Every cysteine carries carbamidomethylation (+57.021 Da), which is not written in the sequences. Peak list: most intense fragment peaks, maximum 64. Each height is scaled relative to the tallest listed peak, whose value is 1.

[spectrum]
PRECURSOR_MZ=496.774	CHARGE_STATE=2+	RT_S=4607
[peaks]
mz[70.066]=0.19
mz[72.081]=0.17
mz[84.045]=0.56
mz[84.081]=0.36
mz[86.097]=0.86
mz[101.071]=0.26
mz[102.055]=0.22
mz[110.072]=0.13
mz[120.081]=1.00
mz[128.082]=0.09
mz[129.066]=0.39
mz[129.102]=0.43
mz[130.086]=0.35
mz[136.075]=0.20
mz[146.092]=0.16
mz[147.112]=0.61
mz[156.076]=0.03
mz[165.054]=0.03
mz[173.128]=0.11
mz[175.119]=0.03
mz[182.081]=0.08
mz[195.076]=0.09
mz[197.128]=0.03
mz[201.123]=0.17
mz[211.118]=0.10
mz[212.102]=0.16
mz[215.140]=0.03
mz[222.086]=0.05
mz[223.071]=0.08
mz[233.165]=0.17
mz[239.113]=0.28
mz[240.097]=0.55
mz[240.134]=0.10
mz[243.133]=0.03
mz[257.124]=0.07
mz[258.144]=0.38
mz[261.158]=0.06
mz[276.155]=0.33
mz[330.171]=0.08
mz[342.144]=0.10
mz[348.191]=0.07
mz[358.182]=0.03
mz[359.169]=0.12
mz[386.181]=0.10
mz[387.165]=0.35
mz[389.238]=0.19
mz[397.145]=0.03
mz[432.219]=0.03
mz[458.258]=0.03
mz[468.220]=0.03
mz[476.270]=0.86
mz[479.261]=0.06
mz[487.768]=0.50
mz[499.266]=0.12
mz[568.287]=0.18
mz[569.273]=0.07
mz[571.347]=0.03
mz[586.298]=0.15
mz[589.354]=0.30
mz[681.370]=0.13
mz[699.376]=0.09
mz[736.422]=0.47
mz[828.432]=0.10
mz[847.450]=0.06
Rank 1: QQFLSLEK 0.99
Monoisotopic mass: 991.5338 Da; Intensity explained: 77%; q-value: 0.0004; Organism: Mus musculus; Measured neutral mass: 991.533 Da; Residues whose order the peaks leave open: none
Explained peaks: 120.081 = immonium F, 86.097 = immonium L/I, 476.270 = y4, 147.112 = y1, 84.045 = immonium E-H2O, 240.097 = b2-NH3, 487.768 = parent-H2O 2+, 736.422 = y6, 129.102 = y1-H2O, 258.144 = y2-H2O, 84.081 = immonium K-NH3, 130.086 = y1-NH3, 387.165 = b3-NH3, 276.155 = y2, 589.354 = y5, 239.113 = b2-H2O, 101.071 = a1, 102.055 = immonium E, 389.238 = y3, 201.123 = int. LS, 233.165 = int. FL-CO, 586.298 = b5-H2O, 499.266 = b4-H2O, 173.128 = int. LS-CO, 386.181 = b3-H2O, 699.376 = b6-H2O, 348.191 = int. FLS, 257.124 = b2, 847.450 = y7-NH3, 261.158 = int. FL, 458.258 = y4-H2O, 215.140 = int. LE-CO, 243.133 = int. LE, 571.347 = y5-H2O

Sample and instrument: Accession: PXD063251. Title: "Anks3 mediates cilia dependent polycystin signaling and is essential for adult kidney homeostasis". Species: Mus musculus. The sample: strain: Pkd1 flox/flox; Pax8rtTA; TetOCre; material: primary kidney cell culture; extract: anti-Anks3 immunoprecipitate, 75 kDa gel band. The protease used was trypsin. Spectra were acquired on Q Exactive Plus.